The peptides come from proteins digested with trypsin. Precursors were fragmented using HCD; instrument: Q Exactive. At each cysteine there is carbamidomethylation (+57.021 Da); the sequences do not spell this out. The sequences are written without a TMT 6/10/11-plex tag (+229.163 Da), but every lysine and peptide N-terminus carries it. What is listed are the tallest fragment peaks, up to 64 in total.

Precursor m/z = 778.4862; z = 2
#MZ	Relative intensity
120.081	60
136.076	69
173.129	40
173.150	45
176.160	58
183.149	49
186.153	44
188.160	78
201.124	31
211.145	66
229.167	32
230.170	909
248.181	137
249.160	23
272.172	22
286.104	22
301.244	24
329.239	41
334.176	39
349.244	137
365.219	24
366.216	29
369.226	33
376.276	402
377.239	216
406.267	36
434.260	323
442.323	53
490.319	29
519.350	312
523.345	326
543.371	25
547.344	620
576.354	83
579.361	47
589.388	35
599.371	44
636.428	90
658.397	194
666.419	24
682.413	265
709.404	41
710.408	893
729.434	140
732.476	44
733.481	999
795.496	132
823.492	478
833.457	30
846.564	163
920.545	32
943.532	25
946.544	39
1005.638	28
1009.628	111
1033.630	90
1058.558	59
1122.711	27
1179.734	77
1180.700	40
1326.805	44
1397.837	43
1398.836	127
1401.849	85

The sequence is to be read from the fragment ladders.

With a charge of 2+, the precursor at m/z 778.4862 amounts to 1554.958 Da as a neutral molecule.

y series, C-terminal residue first, counted from water plus a proton (19.018):
y1 376.276: +357.258 = K(+229.16)
y2 523.345: +147.069 = F
y3 636.428: +113.083 = L/I
y4 733.481: +97.053 = P
y5 846.564: +113.083 = L/I
y6 1009.628: +163.064 = Y
y7 1122.711: +113.083 = L/I
y8 1179.734: +57.023 = G
Delta (MH+ - last y): 376.23 = F with the terminal +229.16

Stepping through the b ions from the N-terminus, beginning from a proton (1.007):
b1 377.239: +376.232 = F with the terminal +229.16
b2 434.260: +57.021 = G
b3 547.344: +113.084 = L/I
b4 710.408: +163.064 = Y
b5 823.492: +113.084 = L/I
b6 920.545: +97.053 = P
b7 1033.630: +113.085 = L/I
b8 1180.700: +147.070 = F
Last b -> MH+ - H2O (whole peptide): 357.25 = K(+229.16)

Peptide match FGLYLPLFK; calc. mass 1554.958 Da. The mass differences alone cannot distinguish L from I.

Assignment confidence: 0.99
Fragment matches: 120.081 is immonium F; 136.076 is immonium Y; 183.149 is int(LP-CO); 211.145 is int(LP); 230.170 is whole tag; 334.176 is int(GLY); 349.244 is a1+; 376.276 is y1+; 377.239 is b1+; 406.267 is a2+; 434.260 is b2+; 519.350 is a3+; 523.345 is y2+; 547.344 is b3+; 636.428 is y3+; 682.413 is a4+; 710.408 is b4+; 733.481 is y4+; 795.496 is a5+; 823.492 is b5+; 846.564 is y5+; 920.545 is b6+; 1005.638 is a7+; 1009.628 is y6+; 1033.630 is b7+; 1122.711 is y7+; 1179.734 is y8+; 1180.700 is b8+